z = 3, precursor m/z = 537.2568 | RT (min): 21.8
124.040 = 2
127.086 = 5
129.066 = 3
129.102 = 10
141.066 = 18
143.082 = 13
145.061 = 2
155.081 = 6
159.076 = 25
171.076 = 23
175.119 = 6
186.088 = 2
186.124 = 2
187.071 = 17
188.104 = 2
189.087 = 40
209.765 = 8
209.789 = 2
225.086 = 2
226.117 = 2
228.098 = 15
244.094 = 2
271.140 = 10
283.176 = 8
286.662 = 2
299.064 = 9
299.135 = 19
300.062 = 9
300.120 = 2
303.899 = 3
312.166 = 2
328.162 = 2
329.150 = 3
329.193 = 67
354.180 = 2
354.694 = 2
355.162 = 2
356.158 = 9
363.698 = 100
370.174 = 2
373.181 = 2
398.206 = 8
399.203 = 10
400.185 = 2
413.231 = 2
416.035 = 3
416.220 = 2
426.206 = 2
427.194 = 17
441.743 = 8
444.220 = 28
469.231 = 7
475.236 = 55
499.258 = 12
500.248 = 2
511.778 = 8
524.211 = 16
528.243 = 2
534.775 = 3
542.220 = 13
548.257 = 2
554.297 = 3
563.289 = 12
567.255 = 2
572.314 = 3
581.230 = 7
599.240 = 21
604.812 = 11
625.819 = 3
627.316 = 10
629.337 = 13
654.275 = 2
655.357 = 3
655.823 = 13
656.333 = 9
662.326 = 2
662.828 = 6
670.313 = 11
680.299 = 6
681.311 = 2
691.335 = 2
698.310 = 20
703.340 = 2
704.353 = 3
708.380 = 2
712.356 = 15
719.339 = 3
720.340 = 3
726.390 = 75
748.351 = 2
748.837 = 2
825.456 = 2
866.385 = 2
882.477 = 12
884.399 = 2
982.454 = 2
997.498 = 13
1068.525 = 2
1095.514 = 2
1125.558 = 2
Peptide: GEP[+15.9949]GGAGADGVPGKDGPR
ID confidence: 90%
Not ruled out: nothing close
Mods: oxidation on P3
Formula: C65H104N22O26
Share of listed intensity explained: 69%
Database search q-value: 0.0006
Fragment annotation:
y7^2 363.698
y7 726.390
y3 329.193
y16^3 475.236
y4 444.220
a2 159.076
int. P[+15.9949]G 171.076
int. P[+15.9949]GGA 299.135
b2 187.071
y4-NH3 427.194
b7-H2O 524.211
y16^2 712.356
int. P[+15.9949]GG 228.098
y15^2 655.823
int. P[+15.9949]G-CO 143.082
y6 629.337
b7 542.220
y10 997.498
y10^2 499.258
y12^2 563.289
y9 882.477
y14^2 627.316
int. P[+15.9949]GGAG 356.158
int. PGK 283.176
int. PGKD 398.206
y9^2 441.743
int. PG 155.081
y1 175.119
int. PG-CO 127.086
y5-H2O 554.297
y11^2 534.775
y5 572.314
int. GA 129.066
int. GAD 244.094
int. GK 186.124
y8^2 413.231
int. GGA 186.088
y8 825.456
y5^2 286.662
y16-H2O^2 703.340
b3 300.120
y7-H2O 708.380
y7-H2O^2 354.694
y12 1125.558
y3-NH3 312.166
y4-H2O 426.206

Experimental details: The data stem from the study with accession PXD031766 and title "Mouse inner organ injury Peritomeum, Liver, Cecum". The specimen is from Mus musculus. Experimental condition: strain: C57BL/6J; genotype: wild type; material: peritoneum; site: distant wound; treatment: surface matrix labeling with NHS-biotin and distant injury; time: 24 hours post injury; extract: streptavidin pulldown of biotin-labeled matrix. Digestion protease: trypsin. Tandem mass spectra were obtained on Q Exactive HF by means of HCD fragmentation.